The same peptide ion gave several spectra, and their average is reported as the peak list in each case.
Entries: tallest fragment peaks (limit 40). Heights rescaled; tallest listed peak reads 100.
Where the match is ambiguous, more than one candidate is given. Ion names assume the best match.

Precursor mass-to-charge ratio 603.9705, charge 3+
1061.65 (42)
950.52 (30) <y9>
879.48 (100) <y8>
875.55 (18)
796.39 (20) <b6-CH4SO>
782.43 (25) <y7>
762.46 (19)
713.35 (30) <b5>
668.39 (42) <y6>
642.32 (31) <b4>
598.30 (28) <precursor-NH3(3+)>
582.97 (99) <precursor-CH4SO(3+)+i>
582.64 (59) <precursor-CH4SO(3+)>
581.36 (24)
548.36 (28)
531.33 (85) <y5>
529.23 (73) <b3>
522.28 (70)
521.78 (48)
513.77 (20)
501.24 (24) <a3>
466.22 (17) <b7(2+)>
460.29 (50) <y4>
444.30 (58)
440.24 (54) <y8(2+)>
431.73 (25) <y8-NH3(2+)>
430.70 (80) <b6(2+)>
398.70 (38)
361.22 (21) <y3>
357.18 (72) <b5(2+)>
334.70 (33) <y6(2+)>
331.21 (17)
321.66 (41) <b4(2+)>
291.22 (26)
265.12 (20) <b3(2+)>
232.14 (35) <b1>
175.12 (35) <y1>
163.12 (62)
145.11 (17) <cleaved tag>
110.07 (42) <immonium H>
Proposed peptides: {"[iTRAQ4plex]-SC[Carbamidomethyl]HLAM[Oxidation]APNHAVVSR": "very strong"}
Molecular formula: C72[13C]3H124N25[15N]O22S2
Residues the ladder does not order: C2-H3, V13-S14

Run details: The biological source of the sample is Plasmodium falciparum. The experiment used HCD for fragmentation.